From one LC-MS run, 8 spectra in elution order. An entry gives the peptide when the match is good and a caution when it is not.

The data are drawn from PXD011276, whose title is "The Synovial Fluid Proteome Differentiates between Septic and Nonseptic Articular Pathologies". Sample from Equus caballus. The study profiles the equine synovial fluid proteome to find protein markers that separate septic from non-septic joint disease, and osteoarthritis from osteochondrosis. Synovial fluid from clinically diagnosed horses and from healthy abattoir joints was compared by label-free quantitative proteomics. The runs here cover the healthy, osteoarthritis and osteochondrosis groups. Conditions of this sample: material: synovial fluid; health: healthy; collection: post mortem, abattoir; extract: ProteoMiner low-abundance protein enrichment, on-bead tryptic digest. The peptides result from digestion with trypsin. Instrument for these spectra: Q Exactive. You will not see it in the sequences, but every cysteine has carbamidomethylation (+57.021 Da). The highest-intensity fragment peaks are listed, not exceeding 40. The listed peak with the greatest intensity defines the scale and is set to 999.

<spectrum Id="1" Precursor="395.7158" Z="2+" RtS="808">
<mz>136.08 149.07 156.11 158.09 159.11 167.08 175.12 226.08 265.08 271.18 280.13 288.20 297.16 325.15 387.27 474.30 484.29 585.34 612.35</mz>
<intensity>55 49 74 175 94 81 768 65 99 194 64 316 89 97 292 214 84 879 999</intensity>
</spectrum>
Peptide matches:
  MGQSVLR, probability 90%
Mass error: +0.4 ppm
Stretches of unproven order: M1-Q3
Fragment ions:
m/z 585.34: y5-NH3
m/z 175.12: y1
m/z 288.20: y2
m/z 387.27: y3
m/z 474.30: y4
m/z 271.18: y2-NH3
m/z 158.09: y1-NH3

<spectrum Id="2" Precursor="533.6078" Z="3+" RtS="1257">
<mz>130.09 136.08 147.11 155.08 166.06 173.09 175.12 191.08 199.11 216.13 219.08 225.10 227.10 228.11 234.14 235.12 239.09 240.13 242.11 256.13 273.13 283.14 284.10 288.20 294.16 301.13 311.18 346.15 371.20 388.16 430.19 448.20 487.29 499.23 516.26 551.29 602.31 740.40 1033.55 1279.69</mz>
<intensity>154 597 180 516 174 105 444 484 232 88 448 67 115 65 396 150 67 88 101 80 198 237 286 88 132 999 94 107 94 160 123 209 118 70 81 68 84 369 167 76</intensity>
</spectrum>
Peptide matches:
  M[+15.9949]ATASAPGRPGPNSLR, probability 75%
Fragment ions:
m/z 155.08: b2-CH4SO
m/z 191.08: a2
m/z 219.08: b2
m/z 175.12: y1
m/z 740.40: y7
m/z 1033.55: y10-NH3
m/z 311.18: int. PGR
m/z 288.20: y2
m/z 256.13: b3-CH4SO
m/z 1279.69: y13

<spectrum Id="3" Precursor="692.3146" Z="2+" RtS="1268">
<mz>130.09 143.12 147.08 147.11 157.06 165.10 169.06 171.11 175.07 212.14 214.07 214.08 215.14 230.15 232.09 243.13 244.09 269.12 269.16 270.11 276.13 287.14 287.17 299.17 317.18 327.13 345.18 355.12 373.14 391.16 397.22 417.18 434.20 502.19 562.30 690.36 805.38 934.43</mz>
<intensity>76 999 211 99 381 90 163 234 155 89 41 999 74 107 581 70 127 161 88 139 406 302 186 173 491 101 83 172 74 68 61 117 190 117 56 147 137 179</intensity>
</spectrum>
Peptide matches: unknown

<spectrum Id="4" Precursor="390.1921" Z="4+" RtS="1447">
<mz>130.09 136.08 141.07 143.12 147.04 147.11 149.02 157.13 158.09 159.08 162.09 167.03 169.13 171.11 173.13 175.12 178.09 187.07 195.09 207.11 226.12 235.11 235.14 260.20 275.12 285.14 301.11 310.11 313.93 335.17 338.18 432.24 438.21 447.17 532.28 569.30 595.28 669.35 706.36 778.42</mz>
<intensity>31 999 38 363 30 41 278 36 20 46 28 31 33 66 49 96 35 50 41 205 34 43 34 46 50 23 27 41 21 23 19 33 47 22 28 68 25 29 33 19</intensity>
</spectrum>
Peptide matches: none found

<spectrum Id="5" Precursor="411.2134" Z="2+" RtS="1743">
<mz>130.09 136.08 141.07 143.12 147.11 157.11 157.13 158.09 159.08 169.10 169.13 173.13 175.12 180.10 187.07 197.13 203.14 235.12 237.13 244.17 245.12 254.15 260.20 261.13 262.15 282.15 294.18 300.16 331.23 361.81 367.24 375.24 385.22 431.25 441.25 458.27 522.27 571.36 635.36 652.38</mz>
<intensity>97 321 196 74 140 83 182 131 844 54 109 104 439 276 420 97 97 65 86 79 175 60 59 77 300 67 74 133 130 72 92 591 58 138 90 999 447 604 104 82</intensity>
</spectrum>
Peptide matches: unassigned

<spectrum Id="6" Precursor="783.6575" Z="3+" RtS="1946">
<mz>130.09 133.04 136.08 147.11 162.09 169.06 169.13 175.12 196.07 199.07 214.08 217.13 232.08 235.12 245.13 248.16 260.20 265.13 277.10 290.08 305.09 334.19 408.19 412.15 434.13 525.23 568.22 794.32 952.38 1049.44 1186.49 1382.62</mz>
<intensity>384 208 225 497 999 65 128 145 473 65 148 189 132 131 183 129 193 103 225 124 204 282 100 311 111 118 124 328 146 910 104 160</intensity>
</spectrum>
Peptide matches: none found

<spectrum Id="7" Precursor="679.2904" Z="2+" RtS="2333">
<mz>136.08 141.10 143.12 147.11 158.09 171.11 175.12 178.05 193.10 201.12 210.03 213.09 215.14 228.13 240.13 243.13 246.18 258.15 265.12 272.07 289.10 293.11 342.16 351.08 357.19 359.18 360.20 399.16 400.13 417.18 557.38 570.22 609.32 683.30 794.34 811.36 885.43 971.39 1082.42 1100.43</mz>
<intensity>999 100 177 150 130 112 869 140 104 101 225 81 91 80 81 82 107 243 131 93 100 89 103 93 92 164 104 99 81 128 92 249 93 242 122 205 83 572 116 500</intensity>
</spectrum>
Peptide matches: no confident match

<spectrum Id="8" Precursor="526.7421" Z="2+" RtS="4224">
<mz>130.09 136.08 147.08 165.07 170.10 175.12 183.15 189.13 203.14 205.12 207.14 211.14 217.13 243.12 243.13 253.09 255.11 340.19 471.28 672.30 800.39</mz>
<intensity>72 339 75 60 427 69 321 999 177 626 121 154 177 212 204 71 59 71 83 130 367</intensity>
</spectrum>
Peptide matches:
  DHGETPPSGR, probability 45%
Fragment ions:
m/z 800.39: y8
m/z 253.09: b2
m/z 175.12: y1